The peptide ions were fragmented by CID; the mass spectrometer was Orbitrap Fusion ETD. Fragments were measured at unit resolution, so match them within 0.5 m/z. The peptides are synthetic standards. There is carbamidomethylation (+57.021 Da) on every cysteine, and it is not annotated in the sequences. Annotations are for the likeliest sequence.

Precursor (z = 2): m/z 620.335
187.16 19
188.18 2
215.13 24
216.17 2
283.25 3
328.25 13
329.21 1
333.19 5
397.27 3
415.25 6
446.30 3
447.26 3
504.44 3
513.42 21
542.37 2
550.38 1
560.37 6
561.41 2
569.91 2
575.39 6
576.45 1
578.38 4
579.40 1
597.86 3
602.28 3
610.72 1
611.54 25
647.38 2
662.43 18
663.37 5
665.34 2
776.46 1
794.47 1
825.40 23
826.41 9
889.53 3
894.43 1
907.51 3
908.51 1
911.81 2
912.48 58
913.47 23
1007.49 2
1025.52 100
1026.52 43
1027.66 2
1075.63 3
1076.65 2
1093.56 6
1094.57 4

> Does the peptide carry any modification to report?
No, none.

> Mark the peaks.
* 333.19 = y2 +WK
* 446.30 = y3 +L
* 575.39 = y4 +E
* 662.43 = y5 +S
* 825.40 = y6 +Y
* 912.48 = y7 +S
* 1025.52 = y8 +L
* 513.42 = y8²⁺
* 215.13 = b2 +TL
* 328.25 = b3 +L
* 415.25 = b4 +S
* 578.38 = b5 +Y
* 665.34 = b6 +S
* 907.51 = b8 +EL
* 1093.56 = b9 +W
* 1007.49 = y8-H2O
* 504.44 = y8-H2O²⁺
* 397.27 = b4-H2O
* 560.37 = b5-H2O
* 647.38 = b6-H2O
* 889.53 = b8-H2O
* 1075.63 = b9-H2O
* 187.16 = a2
* 611.54 = p-H2O²⁺
* 561.41 = b5-H2O M+1
* 576.45 = y4 M+1
* 579.40 = b5 M+1
* 663.37 = y5 M+1
* 826.41 = y6 M+1
* 908.51 = b8 M+1
* 913.47 = y7 M+1
* 1026.52 = y8 M+1
* 1076.65 = b9-H2O M+1
* 1094.57 = b9 M+1

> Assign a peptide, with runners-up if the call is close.
TLLSYSELWK
Reliability: 0.99

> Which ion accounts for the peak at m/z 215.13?
The ion b2 gives the peak at m/z 215.13; it corresponds to the first 2 residues (TL), charge 1+.

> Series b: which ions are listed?
b2, b3, b4, b5, b6, b8 and b9.

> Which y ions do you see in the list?
y2, y3, y4, y5, y6, y7 and y8.